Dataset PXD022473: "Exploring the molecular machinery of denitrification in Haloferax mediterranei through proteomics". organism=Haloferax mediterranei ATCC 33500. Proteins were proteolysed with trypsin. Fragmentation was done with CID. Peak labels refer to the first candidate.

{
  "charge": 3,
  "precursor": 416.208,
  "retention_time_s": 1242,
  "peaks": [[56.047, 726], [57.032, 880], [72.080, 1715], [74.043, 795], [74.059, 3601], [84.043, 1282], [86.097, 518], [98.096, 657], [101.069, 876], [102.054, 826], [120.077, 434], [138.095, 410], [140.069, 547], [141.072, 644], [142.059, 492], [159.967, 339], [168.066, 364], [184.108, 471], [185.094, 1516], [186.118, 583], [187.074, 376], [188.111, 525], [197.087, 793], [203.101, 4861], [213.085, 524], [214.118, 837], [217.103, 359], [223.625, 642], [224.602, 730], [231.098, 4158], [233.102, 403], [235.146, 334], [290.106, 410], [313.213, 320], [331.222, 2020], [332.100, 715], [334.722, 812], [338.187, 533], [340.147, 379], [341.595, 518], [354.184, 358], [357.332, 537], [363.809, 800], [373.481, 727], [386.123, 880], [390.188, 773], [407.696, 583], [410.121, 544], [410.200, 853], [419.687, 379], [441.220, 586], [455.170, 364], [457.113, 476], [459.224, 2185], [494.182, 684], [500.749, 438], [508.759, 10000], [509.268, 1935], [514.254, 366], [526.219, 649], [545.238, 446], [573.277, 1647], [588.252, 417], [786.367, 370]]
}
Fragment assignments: 331.222 is y2 +RR | 223.625 is y3²⁺ +D | 459.224 is y7²⁺ | 508.759 is y8²⁺ +V | 573.277 is y9²⁺ +E | 231.098 is b2 +TE | 786.367 is y6-NH3 | 213.085 is b2-H2O | 74.059 is a1 | 203.101 is a2 | 410.200 is precursor-H2O³⁺ | 214.118 is VN internal | 72.080 is immonium V | 84.043 is immonium E-H2O | 86.097 is immonium L/I | 102.054 is immonium E
Match: TEVNELDDRR
Chance of being right: 95%
Could also be: none close
Mods: none
Calculated mass: 1245.5949 Da
Backbone bonds with an ion: 5 of 9
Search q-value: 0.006
Taxon: Haloferax mediterranei